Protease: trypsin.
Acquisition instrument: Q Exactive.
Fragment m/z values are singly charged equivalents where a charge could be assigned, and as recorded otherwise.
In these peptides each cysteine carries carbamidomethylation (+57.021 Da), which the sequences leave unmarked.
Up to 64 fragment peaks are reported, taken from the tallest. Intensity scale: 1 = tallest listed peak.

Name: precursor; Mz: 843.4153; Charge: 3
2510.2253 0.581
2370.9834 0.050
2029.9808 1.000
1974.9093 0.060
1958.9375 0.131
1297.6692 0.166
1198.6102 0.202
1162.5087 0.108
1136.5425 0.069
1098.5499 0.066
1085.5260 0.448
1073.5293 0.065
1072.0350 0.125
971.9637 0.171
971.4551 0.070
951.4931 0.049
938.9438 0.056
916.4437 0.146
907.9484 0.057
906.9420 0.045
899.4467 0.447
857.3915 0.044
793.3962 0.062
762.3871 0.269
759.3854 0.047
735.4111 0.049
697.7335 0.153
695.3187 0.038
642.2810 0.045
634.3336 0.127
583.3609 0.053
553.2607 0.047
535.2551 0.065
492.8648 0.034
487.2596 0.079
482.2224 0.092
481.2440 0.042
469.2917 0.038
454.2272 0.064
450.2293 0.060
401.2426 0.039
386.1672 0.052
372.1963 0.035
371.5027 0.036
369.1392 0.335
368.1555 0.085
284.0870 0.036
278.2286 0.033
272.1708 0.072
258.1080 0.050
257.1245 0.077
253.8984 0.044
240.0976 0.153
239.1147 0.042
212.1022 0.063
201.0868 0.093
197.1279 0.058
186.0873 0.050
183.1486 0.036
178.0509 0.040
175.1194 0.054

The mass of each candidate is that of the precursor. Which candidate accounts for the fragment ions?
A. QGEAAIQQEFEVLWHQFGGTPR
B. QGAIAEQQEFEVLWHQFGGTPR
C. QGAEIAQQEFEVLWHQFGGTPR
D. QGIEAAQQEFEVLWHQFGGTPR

Chosen: C (QGAEIAQQEFEVLWHQFGGTPR). Ion matches (b and y): 14 for A, 14 for B, 16 for C and 13 for D.

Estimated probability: 0.99
Peaks accounted for:
  175.1194 y1
  186.0873 b2
  201.0868 internal AE
  239.1147 b3-18
  240.0976 b3-17
  257.1245 b3
  258.1080 internal QE
  272.1708 y2
  368.1555 b4-18
  369.1392 b4-17
  386.1672 b4
  450.2293 y8^2+
  481.2440 b5-18
  482.2224 b5-17
  487.2596 y5
  553.2607 b6-17
  634.3336 y6
  762.3871 y7
  899.4467 y8
  906.9420 y15-18^2+
  938.9438 b16-18^2+
  971.4551 y16-17^2+
  1072.0350 y18^2+
  1085.5260 y9
  1198.6102 y10
  1297.6692 y11
  1958.9375 y16
  2029.9808 y17